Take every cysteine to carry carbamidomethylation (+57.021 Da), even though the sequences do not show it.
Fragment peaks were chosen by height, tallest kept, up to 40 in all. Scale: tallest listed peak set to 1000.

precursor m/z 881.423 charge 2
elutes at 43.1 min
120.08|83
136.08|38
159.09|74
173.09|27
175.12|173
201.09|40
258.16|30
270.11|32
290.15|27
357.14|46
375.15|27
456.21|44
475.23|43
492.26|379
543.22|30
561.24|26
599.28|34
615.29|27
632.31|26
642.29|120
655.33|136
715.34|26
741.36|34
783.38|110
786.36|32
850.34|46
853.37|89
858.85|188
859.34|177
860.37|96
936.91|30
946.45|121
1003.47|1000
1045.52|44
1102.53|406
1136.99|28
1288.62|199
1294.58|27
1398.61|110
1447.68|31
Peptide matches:
* [Acetyl]-VSSGTWVGYQYPGYR, probability 99%
Modified residues: acetylation on the N-terminus | Chemical formula: C82H112N20O24 | Calculated mass: 1760.8158 Da | Bond coverage: 8 of 14 | Protein: Beta-crystallin B1 (CRYBB1, P53674) | Location: 188-202 | Organism: Homo sapiens | Neutral mass: 1760.831 Da | Residues whose order the peaks leave open: V1-T5, P12-Y14
Marked peaks:
- y1+, 175.12
- y4+, 492.26
- y5+, 655.33
- y6+, 783.38
- y7+, 946.45
- y8+, 1003.47
- y9+, 1102.53
- y10+, 1288.62
- y4-NH3+, 475.23
- y12-NH3++, 715.34
- b5-H2O+, 456.21
- b6-H2O+, 642.29
- b7-H2O+, 741.36
- Y immonium, 136.08
- W immonium, 159.09

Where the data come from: The biological material was derived from Homo sapiens. The peptides result from digestion with trypsin. Fragmentation mode: HCD.